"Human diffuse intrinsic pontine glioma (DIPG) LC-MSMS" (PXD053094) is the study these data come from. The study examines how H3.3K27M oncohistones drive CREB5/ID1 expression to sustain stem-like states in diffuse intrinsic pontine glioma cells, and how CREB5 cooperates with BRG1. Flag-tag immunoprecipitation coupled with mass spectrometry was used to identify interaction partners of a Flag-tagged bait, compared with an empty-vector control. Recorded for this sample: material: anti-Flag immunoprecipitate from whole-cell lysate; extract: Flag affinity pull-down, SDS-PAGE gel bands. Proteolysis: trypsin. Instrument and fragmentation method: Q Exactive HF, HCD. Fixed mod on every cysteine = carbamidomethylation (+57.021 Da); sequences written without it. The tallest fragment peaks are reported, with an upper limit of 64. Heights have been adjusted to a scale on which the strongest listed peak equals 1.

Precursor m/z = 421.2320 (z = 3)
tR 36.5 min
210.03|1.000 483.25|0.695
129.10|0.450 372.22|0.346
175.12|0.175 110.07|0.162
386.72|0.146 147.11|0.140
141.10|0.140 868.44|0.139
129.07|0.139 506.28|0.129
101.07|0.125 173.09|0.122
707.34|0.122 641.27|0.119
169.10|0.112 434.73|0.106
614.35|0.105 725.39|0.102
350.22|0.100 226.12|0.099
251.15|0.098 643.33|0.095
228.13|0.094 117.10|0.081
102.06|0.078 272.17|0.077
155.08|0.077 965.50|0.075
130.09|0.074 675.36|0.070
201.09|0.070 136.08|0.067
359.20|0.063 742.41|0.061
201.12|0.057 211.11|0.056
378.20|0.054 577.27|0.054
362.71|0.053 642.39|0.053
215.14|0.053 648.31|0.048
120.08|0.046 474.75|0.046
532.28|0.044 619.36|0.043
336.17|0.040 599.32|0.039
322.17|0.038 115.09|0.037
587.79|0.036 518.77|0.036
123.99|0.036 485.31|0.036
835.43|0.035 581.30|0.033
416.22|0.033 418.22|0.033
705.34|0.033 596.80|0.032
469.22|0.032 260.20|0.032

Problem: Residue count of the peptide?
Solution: Length: 11 residues.

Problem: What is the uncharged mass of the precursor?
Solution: The value is 1260.674 Da, the product of (m/z − 1.00728) and 3.

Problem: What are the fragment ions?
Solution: 175.12 y1, 272.17 y2, 359.20 y3, 506.28 y4, 643.33 y5, 322.17 y5++, 868.44 y7, 434.73 y7++, 965.50 y8, 483.25 y8++, 518.77 y9++, 619.36 b6, 469.22 internal HFSP, 101.07 imm. Q, 110.07 imm. H, 120.08 imm. F

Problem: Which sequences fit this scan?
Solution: KPAPPQHFSPR
Certainty: 0.99

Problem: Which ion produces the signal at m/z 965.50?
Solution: Peak at m/z 965.50, assigned y8: the last 8 residues (PPQHFSPR), charge 1+.

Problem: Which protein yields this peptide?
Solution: Ubiquitin carboxyl-terminal hydrolase 36 (USP36, Q9P275), residues 538 to 548.

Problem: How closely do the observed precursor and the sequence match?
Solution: The theoretical m/z is 421.2315, which gives an error of +1.1 ppm.